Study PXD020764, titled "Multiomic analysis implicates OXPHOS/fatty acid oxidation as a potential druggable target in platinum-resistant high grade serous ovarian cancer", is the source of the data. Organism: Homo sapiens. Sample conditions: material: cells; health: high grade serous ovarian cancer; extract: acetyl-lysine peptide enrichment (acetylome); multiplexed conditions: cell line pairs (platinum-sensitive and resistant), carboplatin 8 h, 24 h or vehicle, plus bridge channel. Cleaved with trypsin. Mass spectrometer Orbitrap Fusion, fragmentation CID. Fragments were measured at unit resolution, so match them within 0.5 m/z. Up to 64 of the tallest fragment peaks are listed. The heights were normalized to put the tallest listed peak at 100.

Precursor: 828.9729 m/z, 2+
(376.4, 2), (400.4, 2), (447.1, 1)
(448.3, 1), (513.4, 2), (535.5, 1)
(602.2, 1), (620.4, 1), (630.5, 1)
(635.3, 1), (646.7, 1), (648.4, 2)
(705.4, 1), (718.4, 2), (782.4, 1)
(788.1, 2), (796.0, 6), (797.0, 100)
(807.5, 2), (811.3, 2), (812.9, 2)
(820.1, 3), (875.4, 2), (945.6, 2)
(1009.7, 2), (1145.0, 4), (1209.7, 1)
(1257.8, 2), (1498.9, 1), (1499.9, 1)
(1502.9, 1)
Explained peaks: 820.1 (prec-H2O²⁺), 1009.7 (y7), 648.4 (b4)
Peptide: [TMT6plex]-AFSIGK[Acetyl]M[Oxidation]STAK[TMT6plex]
Estimated probability: 90%
Competing matches: none close
PTMs: a TMT 6/10/11-plex tag on the N-terminus, acetylation on K6, oxidation on M7 and a TMT 6/10/11-plex tag on K11
Calculated monoisotopic mass: 1655.9322 Da
Precursor error: -0.6 ppm
Explained intensity: 5%
Cleavages seen: 1 of 10
Source protein: U2 snRNP-associated SURP motif-containing protein (U2SURP, O15042)
Position in protein: 83-93
Organism: Homo sapiens
Order taken from the database: A1-I4, G5-K11